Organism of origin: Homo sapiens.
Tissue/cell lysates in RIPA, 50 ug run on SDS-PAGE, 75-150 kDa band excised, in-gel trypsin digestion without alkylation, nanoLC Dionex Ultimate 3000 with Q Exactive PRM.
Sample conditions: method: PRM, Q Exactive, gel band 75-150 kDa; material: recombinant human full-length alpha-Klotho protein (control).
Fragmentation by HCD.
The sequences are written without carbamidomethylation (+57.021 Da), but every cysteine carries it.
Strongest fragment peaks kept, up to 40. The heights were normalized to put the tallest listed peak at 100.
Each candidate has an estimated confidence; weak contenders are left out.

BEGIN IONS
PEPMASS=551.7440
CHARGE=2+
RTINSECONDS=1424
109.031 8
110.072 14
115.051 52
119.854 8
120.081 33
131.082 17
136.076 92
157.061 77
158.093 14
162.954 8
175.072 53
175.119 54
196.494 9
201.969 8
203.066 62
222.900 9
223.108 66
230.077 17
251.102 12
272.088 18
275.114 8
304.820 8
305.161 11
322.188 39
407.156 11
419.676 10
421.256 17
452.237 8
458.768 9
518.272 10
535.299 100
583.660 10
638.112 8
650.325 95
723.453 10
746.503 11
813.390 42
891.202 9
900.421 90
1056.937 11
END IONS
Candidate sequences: {"SDSYN[Deamidated]NVFR": "confident"}
Chemical formula: C47H67N13O18 | Calculated monoisotopic mass: 1101.4727 Da | Mass error: +0.7 ppm | Explained intensity: 72% | Source protein: Klotho (KL, Q9UEF7) | Protein's organism: Homo sapiens | Neutral mass: 1101.473 Da
Assigned peaks: 120.081 -> imm. F; 136.076 -> imm. Y; 158.093 -> y1-NH3; 175.072 -> a2; 175.119 -> y1; 203.066 -> b2; 223.108 -> int. SY-CO; 230.077 -> int. N[Deamidated]N; 251.102 -> int. SY; 272.088 -> b3-H2O; 305.161 -> y2-NH3; 322.188 -> y2; 421.256 -> y3; 518.272 -> y4-NH3; 535.299 -> y4; 650.325 -> y5; 813.390 -> y6; 900.421 -> y7